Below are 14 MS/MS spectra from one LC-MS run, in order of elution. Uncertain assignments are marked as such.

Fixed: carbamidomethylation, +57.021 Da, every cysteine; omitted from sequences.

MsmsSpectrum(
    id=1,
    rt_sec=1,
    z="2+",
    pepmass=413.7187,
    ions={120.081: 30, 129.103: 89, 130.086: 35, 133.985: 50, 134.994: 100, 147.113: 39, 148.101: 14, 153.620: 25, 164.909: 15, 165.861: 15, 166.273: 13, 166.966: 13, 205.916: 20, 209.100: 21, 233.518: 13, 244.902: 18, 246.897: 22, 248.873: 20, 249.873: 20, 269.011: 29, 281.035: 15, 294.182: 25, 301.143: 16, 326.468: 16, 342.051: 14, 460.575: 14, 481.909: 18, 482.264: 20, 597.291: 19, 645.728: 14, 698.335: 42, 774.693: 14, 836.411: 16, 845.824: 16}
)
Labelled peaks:
y1 +K	147.11
y2 +F	294.18
y4 +TS	482.26
y5 +D	597.29
y6 +T	698.34
y1-H2O	129.10
y1-NH3	130.09
imm. F	120.08
Plausible peptides:
  KTDTSFK: near certain
Error: -0.5 ppm | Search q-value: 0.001

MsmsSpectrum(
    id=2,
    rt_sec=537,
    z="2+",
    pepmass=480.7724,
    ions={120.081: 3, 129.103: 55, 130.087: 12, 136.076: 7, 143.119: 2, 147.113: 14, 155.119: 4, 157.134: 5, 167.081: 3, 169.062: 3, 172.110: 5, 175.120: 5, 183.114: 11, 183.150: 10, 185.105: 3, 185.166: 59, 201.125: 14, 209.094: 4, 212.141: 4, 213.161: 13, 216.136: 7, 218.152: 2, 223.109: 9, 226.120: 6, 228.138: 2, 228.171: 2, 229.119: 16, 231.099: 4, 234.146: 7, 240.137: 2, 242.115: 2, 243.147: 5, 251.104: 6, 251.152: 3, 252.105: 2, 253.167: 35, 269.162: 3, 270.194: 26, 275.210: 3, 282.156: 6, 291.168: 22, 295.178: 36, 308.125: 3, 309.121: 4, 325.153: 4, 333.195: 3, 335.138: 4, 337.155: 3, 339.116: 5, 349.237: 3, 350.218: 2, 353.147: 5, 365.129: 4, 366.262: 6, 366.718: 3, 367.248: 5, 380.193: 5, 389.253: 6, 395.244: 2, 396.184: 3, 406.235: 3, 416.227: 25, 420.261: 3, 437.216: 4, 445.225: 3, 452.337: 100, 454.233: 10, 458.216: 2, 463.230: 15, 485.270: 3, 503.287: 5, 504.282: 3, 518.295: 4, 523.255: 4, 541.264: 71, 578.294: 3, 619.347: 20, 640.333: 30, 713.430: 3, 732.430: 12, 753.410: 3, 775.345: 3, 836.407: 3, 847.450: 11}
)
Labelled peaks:
y1 +K	147.11
y2 +K	275.21
y3 +N	389.25
y4 +E	518.30
y5 +T	619.35
y6 +I	732.43
y6^2	366.72
y7 +D	847.45
b2 +LD	229.12
y1-H2O	129.10
y1-NH3	130.09
a2	201.13
Plausible peptides:
  LDITENKK: very likely
Error: +1.5 ppm | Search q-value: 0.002

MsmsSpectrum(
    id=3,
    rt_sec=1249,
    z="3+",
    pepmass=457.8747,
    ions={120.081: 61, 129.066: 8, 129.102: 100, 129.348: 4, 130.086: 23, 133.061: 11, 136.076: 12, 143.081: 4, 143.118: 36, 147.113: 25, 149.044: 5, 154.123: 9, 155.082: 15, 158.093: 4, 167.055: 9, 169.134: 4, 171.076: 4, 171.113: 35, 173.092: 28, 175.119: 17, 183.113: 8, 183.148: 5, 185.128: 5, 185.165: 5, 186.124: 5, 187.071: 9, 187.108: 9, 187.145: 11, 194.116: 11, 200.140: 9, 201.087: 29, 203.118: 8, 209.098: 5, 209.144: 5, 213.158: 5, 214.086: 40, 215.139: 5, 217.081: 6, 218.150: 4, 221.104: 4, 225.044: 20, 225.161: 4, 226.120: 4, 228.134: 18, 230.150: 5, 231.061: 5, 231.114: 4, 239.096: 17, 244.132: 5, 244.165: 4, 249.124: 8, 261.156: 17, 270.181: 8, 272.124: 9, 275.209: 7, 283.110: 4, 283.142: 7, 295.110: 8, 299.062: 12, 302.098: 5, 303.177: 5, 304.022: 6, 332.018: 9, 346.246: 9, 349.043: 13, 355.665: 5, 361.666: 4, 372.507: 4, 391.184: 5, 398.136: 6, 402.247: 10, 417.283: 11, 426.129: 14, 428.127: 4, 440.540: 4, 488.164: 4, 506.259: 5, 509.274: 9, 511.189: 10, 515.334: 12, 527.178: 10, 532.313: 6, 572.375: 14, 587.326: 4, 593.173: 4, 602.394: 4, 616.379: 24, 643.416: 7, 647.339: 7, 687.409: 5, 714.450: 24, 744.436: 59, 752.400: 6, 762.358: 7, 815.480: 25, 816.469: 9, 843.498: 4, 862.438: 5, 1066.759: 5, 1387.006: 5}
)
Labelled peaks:
y1 +K	147.11
y2 +K	275.21
y3 +A	346.25
y4 +A	417.28
y4^2	209.14
y5 +D	532.31
y6 +D	647.34
y7 +D	762.36
b2 +FM[Oxidation]	295.11
b4 +TD	511.19
y1-H2O	129.10
y1-NH3	130.09
b2-CH4SO	231.11
imm. F	120.08
Plausible peptides:
  FM[Oxidation]TDVDDDAAKK: near certain
Error: -0.1 ppm | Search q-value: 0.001

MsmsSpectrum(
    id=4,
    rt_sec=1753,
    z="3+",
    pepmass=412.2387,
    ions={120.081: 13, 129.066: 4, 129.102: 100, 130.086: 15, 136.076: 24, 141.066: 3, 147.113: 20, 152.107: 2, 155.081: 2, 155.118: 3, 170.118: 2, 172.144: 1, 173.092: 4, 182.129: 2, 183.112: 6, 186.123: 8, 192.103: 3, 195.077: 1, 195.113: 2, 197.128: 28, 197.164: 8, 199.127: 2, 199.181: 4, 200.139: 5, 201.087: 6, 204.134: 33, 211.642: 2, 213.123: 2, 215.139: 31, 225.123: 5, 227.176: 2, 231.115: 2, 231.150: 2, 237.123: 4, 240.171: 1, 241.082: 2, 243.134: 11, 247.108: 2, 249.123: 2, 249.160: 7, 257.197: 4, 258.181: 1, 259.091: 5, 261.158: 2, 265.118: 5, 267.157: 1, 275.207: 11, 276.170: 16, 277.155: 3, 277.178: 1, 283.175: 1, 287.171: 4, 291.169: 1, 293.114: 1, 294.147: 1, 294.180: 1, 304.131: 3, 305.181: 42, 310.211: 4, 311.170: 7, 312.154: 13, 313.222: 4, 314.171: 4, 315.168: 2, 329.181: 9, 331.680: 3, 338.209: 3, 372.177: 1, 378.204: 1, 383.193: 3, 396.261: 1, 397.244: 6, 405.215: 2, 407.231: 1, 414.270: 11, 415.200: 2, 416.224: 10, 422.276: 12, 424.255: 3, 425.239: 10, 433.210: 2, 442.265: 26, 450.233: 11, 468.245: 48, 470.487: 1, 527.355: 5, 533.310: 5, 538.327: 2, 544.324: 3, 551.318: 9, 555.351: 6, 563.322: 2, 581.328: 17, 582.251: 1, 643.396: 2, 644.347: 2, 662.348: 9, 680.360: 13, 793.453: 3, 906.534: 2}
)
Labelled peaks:
y1 +K	147.11
y4 +KFE	551.32
y7 +LEI	906.53
b2 +KA	200.14
b3 +E	329.18
b4 +L	442.27
y1-H2O	129.10
y1-NH3	130.09
y3-H2O	405.22
y4-H2O	533.31
y4-H2O^2	267.16
b2-H2O	182.13
b2-NH3	183.11
b3-H2O	311.17
b3-NH3	312.15
b4-H2O	424.26
b4-NH3	425.24
b4-NH3^2	213.12
b5-H2O^2	277.16
a2	172.14
a4	414.27
int. AEL	314.17
int. ELE	372.18
imm. F	120.08
Plausible peptides:
  KAELEIKFEK: toss-up
  KAEELIKFEK: long shot
These differ by one swap of neighbours.

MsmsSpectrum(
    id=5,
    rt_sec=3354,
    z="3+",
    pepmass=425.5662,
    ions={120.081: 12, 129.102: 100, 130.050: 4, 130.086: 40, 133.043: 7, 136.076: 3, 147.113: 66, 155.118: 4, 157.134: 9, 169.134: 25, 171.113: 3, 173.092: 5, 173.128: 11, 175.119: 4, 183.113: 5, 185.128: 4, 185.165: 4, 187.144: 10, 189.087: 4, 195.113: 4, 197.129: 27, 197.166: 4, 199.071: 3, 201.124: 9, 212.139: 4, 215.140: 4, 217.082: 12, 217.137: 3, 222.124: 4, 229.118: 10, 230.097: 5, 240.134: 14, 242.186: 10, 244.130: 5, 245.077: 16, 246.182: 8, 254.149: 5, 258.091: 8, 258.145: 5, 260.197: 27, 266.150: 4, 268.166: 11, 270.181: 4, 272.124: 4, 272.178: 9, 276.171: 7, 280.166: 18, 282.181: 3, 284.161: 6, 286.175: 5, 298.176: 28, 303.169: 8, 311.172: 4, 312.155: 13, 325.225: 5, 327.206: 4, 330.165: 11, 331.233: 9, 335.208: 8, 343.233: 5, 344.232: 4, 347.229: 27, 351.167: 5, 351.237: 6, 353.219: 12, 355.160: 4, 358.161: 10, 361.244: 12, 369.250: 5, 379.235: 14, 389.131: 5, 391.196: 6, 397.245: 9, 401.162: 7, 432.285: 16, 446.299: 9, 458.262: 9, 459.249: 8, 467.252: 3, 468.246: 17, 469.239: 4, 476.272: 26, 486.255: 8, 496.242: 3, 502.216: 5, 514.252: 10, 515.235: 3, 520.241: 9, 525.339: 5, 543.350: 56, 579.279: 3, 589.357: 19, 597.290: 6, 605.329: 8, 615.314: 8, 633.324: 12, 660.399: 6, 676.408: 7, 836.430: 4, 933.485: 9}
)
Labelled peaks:
y1 +K	147.11
y2 +I	260.20
y3 +T	361.24
y4 +D	476.27
y5 +L	589.36
y6 +A	660.40
b2 +EK	258.15
b4 +LD	486.26
y1-H2O	129.10
y1-NH3	130.09
y4-H2O	458.26
y4-NH3	459.25
y5-H2O^2	286.18
b2-H2O	240.13
b3-H2O	353.22
b4-H2O	468.25
b5-H2O	597.29
a3	343.23
int. LDT-H2O	312.16
int. LDT	330.17
int. LDE	358.16
Plausible peptides:
  EKLDEALDTIK: near certain
Error: +0.2 ppm | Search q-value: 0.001
Further peaks fit a co-eluting peptide: IKTPCMLTAIK (3+, m/z 425.91): b2 242.19, y3 331.23, y4 432.29, y6 676.41, y8 933.49

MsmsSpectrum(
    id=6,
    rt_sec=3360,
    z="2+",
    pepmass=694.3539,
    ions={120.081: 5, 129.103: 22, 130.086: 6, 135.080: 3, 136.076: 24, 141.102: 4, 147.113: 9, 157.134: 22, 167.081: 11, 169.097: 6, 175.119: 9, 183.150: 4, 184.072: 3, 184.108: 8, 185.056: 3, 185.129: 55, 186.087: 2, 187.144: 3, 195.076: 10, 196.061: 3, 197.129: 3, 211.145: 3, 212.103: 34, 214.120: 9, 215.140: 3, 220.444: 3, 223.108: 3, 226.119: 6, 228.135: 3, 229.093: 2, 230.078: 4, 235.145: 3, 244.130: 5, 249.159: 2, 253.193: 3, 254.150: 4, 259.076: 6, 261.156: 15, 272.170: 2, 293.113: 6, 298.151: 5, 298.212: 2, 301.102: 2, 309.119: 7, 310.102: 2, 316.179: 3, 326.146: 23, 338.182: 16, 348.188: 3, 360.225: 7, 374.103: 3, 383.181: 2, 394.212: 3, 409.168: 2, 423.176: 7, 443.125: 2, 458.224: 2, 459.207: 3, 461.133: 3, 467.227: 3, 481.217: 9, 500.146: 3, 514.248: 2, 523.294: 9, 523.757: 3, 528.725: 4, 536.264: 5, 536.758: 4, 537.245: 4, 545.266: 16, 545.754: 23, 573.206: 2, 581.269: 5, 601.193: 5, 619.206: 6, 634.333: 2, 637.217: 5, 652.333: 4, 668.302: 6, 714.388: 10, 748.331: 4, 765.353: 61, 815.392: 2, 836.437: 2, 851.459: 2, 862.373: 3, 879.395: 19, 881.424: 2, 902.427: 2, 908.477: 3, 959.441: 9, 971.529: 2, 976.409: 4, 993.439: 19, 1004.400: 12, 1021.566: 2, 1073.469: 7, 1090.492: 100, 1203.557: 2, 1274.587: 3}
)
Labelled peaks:
y1 +R	175.12
y2 +Y	338.18
y3 +E	467.23
y4 +N	581.27
y5 +S	668.30
y6 +P	765.35
y6^2	383.18
y7 +N	879.40
y8 +N	993.44
y9 +P	1090.49
y9^2	545.75
b2 +IA	185.13
b3 +I	298.21
y6-NH3	748.33
y7-NH3	862.37
y8-NH3	976.41
y9-NH3	1073.47
a2	157.13
int. IP-CO	183.15
int. PN-CO	184.11
int. IP	211.15
int. PN	212.10
int. NN	229.09
int. EY	293.11
int. PNN	326.15
imm. Y	136.08
Plausible peptides:
  IAIPNNPSNEYR: near certain
Error: +2.9 ppm | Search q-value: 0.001

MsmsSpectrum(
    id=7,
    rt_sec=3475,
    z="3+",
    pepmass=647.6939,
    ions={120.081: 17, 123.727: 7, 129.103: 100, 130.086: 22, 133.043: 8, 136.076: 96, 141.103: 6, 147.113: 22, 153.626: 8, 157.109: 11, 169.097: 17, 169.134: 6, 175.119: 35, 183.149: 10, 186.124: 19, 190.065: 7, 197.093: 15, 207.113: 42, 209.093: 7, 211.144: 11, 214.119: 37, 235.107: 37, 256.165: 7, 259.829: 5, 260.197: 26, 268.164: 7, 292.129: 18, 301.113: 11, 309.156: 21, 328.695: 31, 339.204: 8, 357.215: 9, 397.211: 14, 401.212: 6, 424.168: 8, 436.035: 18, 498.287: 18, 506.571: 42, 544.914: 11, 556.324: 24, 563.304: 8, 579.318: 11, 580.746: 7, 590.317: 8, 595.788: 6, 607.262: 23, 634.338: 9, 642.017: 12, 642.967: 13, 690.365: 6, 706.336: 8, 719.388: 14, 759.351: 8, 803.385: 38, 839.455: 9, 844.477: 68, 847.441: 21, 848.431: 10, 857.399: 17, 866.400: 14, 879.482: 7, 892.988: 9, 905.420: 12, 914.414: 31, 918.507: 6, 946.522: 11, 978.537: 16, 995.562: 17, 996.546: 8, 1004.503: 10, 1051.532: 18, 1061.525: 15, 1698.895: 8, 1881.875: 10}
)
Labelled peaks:
y1 +R	175.12
y3 +PE	401.21
y5^2 +VR	328.70
y8 +PIE	995.56
y8^2	498.29
y16^2	892.99
b6	556.32
b7 +Y	719.39
b8 +Q	847.44
b9 +V	946.52
y1-H2O	157.11
y8-NH3	978.54
b12-H2O^2	634.34
parent-NH3^3	642.02
imm. Y	136.08
Plausible peptides:
  RIGGATYQVPIEVRPER: near certain
Error: +0.3 ppm | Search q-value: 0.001
Further peaks fit a co-eluting peptide: YAGCPLADSITK (2+, m/z 648.32): y1 147.11, b2 235.11, b3 292.13, y5 563.30, y8 844.48, y10 1061.53

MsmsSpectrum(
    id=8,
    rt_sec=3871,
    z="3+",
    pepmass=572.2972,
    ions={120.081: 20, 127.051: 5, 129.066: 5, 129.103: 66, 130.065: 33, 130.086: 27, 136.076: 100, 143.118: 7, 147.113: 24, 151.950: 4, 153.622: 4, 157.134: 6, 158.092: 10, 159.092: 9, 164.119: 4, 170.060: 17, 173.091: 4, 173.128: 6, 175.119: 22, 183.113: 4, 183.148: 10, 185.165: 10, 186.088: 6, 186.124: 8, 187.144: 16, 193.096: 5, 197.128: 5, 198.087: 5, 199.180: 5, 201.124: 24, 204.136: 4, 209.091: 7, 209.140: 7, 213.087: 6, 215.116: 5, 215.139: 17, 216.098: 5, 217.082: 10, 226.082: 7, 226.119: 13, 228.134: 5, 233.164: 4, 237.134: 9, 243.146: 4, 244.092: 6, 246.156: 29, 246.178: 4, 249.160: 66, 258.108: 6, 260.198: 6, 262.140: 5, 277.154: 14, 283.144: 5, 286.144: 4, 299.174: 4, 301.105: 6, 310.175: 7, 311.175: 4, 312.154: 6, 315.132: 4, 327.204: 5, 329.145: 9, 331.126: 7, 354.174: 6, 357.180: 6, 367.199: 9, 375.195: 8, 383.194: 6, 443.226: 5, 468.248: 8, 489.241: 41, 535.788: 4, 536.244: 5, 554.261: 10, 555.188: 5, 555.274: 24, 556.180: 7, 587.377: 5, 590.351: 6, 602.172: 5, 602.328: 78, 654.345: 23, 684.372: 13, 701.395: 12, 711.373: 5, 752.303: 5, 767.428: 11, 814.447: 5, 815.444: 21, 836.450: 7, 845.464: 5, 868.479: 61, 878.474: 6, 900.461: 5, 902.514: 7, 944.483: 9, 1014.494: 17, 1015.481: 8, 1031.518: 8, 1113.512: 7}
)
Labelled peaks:
y1 +R	175.12
y2 +A	246.16
y3 +E	375.20
y4 +N	489.24
y5 +L	602.33
y6 +V	701.40
y7 +N	815.44
y8 +E	944.48
y9 +S	1031.52
b2 +NK	243.15
b4 +AE	443.23
b5^2 +Q	286.14
b6 +I	684.37
b9 +SEN	1014.49
y1-NH3	158.09
b2-NH3	226.12
b5-NH3	554.26
int. NEA	315.13
int. NVL	327.20
int. AEQ	329.15
int. SEN	331.13
int. LNE	357.18
Plausible peptides:
  NKAEQISENVLNEAR: near certain
Error: +3.0 ppm | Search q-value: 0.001
Further peaks fit a co-eluting peptide: YITLVSTGYK (2+, m/z 572.82): y1 147.11, b2 277.15, y2 310.18, y3 367.20, y4 468.25, y6 654.35, y7 767.43, y8 868.48

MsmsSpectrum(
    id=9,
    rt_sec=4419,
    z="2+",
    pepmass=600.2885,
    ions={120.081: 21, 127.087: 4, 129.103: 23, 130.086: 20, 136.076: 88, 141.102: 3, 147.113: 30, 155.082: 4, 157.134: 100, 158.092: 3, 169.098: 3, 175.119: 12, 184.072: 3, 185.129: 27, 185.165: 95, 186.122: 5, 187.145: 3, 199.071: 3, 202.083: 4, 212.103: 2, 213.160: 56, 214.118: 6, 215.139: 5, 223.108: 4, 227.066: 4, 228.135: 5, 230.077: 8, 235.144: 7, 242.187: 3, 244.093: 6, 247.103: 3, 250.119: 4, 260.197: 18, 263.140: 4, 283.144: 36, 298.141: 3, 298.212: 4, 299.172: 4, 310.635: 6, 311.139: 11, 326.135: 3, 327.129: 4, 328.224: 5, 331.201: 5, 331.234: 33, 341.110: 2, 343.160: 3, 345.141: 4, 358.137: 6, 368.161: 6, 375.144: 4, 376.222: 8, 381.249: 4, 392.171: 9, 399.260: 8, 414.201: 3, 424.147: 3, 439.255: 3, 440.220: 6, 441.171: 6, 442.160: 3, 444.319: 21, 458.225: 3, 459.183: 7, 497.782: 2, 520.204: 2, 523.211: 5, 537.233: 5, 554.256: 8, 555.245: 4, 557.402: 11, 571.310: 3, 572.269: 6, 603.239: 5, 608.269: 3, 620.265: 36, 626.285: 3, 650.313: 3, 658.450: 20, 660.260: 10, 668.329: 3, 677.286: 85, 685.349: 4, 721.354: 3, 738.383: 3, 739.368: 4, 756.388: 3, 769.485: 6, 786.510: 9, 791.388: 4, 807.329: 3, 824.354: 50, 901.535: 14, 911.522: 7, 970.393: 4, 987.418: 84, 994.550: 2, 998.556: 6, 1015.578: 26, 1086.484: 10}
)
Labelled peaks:
y1 +R	175.12
y3 +GC	392.17
y4 +M	523.21
y5 +P	620.27
y5^2	310.64
y6 +G	677.29
y7 +F	824.35
y8 +Y	987.42
y9 +V	1086.48
b2 +IV	213.16
b3 +Y	376.22
y1-NH3	158.09
y3-NH3	375.14
y5-NH3	603.24
y6-NH3	660.26
y7-NH3	807.33
y8-NH3	970.39
a2	185.17
int. GP-CO	127.09
int. GP	155.08
int. VY-CO	235.14
int. VY	263.14
int. YF-CO	283.14
int. YF	311.14
int. YFG	368.16
imm. F	120.08
imm. Y	136.08
Plausible peptides:
  IVYFGPMGCR: near certain
Error: -0.2 ppm | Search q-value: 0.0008

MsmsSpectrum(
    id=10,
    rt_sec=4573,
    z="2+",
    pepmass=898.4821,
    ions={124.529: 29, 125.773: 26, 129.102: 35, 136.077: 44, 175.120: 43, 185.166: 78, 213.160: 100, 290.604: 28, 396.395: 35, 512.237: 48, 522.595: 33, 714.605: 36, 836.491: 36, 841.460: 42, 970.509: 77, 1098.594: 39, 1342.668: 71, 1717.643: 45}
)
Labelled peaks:
y1 +R	175.12
y6	841.46
y7 +E	970.51
y8 +K	1098.59
y10 +DE	1342.67
b2 +VL	213.16
a2	185.17
imm. Y	136.08
Plausible peptides:
  VLIQDEKENLYIYR: very likely
Error: -1.1 ppm | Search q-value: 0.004

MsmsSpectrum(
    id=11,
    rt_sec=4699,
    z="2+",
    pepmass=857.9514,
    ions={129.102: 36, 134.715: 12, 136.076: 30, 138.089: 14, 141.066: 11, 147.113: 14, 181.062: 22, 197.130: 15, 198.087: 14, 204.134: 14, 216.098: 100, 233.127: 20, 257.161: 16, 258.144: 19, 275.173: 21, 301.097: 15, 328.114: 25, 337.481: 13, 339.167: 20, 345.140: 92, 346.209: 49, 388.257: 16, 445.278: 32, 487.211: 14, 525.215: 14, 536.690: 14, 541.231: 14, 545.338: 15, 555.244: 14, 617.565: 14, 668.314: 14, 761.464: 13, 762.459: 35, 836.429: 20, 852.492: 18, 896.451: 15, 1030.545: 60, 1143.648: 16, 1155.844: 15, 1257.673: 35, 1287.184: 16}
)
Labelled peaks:
y1 +K	147.11
y2 +G	204.13
y3 +A	275.17
y4 +A	346.21
y5 +V	445.28
y11	1030.55
y12 +I	1143.65
y13 +N	1257.67
b2 +SQ	216.10
b3 +E	345.14
y1-H2O	129.10
y3-H2O	257.16
y3-NH3	258.14
b2-H2O	198.09
b3-NH3	328.11
b5-NH3	555.24
Plausible peptides:
  SQEINISDANVVVAAGK: near certain
Error: -0.9 ppm | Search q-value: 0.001

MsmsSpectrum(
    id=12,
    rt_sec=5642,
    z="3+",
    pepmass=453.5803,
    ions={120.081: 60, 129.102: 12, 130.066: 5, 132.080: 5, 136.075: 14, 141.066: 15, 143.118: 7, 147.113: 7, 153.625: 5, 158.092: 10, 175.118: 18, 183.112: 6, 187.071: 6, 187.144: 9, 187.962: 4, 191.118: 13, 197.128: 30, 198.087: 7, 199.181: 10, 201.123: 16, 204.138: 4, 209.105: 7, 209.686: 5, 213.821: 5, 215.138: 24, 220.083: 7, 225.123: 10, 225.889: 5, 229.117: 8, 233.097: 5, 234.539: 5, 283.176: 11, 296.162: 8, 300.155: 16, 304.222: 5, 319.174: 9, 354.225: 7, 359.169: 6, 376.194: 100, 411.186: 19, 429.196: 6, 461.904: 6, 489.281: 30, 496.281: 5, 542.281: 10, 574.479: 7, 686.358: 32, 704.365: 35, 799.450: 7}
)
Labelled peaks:
y1 +R	175.12
y3 +GS	319.17
y4 +G	376.19
y5 +I	489.28
y8 +GGT	704.37
b4	429.20
b5 +L	542.28
y1-NH3	158.09
y4-NH3	359.17
y8-H2O	686.36
y9-H2O	799.45
b2-H2O	225.12
b3-H2O	296.16
b4-H2O	411.19
a2	215.14
int. AD	187.07
int. DL-CO	201.12
int. DL	229.12
int. LAD	300.16
Plausible peptides:
  ELADLLGGTIGGSR: near certain
Error: -0.8 ppm | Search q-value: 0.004

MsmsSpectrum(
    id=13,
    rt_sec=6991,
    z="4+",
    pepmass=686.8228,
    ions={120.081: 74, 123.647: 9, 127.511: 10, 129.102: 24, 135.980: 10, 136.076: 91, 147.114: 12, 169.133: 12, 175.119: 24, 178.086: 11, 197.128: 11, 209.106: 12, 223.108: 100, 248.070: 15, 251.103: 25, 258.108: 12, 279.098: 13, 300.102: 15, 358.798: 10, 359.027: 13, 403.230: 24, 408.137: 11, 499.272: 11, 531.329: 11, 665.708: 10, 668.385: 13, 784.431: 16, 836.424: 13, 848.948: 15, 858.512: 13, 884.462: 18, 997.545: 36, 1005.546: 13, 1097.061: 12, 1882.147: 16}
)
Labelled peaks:
y1 +R	175.12
y3 +LD	403.23
y4 +K	531.33
y5 +H	668.39
y7 +SE	884.46
y8 +L	997.55
y8^2	499.27
y13^2	784.43
y14^2 +E	848.95
b2 +SY	251.10
a2	223.11
int. EQ	258.11
int. YD	279.10
int. YDE	408.14
imm. F	120.08
imm. Y	136.08
Plausible peptides:
  SYYDENFEETVEQILSEHKLDR: very likely
Error: +0.3 ppm | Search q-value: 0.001

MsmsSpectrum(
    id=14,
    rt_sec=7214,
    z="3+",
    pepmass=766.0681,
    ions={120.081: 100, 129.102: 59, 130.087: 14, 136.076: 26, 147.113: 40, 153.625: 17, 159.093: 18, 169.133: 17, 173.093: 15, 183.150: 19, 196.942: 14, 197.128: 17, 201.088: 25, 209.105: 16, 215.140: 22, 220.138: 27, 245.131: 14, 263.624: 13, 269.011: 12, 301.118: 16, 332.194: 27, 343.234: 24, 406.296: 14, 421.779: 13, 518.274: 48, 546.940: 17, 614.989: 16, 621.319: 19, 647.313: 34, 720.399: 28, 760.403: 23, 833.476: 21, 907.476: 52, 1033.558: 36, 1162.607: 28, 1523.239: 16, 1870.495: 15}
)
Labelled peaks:
y1 +K	147.11
y3 +GQ	332.19
y4 +W	518.27
y5 +E	647.31
y6 +L	760.40
y7 +F	907.48
b5	621.32
b6 +V	720.40
b7 +I	833.48
b9 +AE	1033.56
b10 +E	1162.61
y1-H2O	129.10
y1-NH3	130.09
int. AE-CO	173.09
int. AE	201.09
imm. F	120.08
imm. Y	136.08
imm. W	159.09
Plausible peptides:
  KYVTEVIAEEVQFLEWGQK: near certain
Error: +1.6 ppm | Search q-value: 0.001

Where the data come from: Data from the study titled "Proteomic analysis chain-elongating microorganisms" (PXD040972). Sample conditions: organism: Clostridium kluyveri-dominated enrichment culture; material: cell pellet; medium: mineral medium. Digestion enzyme: trypsin. Instrument: Q Exactive, HCD.